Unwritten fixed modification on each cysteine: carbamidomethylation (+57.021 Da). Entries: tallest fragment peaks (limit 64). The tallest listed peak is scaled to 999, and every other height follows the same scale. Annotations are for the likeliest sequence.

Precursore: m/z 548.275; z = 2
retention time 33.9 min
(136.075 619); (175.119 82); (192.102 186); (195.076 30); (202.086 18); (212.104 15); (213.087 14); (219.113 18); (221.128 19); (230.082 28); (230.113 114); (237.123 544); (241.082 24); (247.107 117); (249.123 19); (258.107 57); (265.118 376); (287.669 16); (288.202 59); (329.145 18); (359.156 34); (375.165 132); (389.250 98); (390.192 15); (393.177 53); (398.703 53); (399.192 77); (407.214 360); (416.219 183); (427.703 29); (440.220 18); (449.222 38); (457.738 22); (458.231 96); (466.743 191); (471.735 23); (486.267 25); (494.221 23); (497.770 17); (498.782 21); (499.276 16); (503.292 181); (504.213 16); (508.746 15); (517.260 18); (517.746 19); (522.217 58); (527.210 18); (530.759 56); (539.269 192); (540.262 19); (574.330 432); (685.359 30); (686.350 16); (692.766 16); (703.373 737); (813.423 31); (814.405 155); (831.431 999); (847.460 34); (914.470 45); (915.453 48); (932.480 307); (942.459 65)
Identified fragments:
175.119 → y1+
288.202 → y2+
389.250 → y3+
503.292 → y4+
574.330 → y5+
287.669 → y5++
703.373 → y6+
831.431 → y7+
416.219 → y7++
932.480 → y8+
466.743 → y8++
265.118 → b2+
393.177 → b3+
522.217 → b4+
486.267 → y4-NH3+
685.359 → y6-H2O+
686.350 → y6-NH3+
813.423 → y7-H2O+
814.405 → y7-NH3+
407.214 → y7-H2O++
914.470 → y8-H2O+
915.453 → y8-NH3+
457.738 → y8-H2O++
458.231 → y8-NH3++
247.107 → b2-H2O+
375.165 → b3-H2O+
504.213 → b4-H2O+
237.123 → a2+
494.221 → a4+
539.269 → parent-H2O++
212.104 → int TQ-H2O
230.113 → int TQ
258.107 → int QE
329.145 → int QEA
359.156 → int TQE
136.075 → imm. Y
Call: YTQEANTLR
Estimated probability: 0.99
Explained intensity: 88%
Bonds covered: 8 of 8
Protein match: Uncharacterized J domain-containing protein C4H3.01 (SPAC4H3.01, Q10209)
Neutral mass: 1094.535 Da

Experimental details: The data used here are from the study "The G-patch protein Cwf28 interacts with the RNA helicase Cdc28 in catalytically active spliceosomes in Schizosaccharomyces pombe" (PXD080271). Species sampled: Schizosaccharomyces pombe. Sample details: strain: h- cwf28-TAP::KanMX4; genotype: Cwf28 C-terminally TAP-tagged; material: tandem affinity purification eluate from cells; treatment: bait: Cwf28-TAP; medium: YE + 5S, 32 °C; extract: tandem affinity purification, tryptic digest. Protease for the digest: trypsin. Fragmentation by HCD; spectra measured on LTQ Orbitrap Elite.